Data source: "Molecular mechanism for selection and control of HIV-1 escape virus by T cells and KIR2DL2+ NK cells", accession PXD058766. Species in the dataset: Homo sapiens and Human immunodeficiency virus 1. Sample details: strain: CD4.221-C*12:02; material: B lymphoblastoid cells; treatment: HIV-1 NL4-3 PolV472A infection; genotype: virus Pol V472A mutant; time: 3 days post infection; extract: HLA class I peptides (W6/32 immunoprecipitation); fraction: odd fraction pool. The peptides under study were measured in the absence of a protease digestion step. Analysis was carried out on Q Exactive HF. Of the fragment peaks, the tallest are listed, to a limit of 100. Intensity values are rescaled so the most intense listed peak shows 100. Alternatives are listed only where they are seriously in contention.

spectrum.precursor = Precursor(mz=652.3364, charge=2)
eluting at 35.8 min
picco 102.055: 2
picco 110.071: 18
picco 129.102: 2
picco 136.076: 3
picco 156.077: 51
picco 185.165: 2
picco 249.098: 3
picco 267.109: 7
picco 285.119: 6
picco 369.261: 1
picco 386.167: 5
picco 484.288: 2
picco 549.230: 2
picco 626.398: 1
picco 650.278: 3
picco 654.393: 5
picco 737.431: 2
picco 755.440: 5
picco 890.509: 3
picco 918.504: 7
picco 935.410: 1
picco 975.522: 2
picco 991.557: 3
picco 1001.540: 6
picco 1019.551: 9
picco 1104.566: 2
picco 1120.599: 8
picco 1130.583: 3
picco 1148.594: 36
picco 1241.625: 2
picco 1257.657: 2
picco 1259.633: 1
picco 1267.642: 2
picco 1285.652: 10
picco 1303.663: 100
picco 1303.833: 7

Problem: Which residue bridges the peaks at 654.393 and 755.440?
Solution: That is a gap of 101.047, so it matches threonine (T) (residue mass 101.048).

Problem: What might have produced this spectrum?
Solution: VIRDAVTYTEH, probability 99%

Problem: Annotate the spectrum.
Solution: imm. E (102.055), imm. H (110.071), imm. Y (136.076), y1 (156.077), a2 (185.165), y2-18 (267.109), y2 (285.119), b3 (369.261), y3 (386.167), b4 (484.288), y4 (549.230), a6 (626.398), y5 (650.278), b6 (654.393), b7-18 (737.431), b7 (755.440), a8 (890.509), b8 (918.504), y8 (935.410), a9 (991.557), b9-18 (1001.540), b9 (1019.551), a10 (1120.599), b10-18 (1130.583), b10 (1148.594), precursor (1303.663)

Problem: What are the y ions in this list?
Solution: y1, y2, y3, y4, y5 and y8.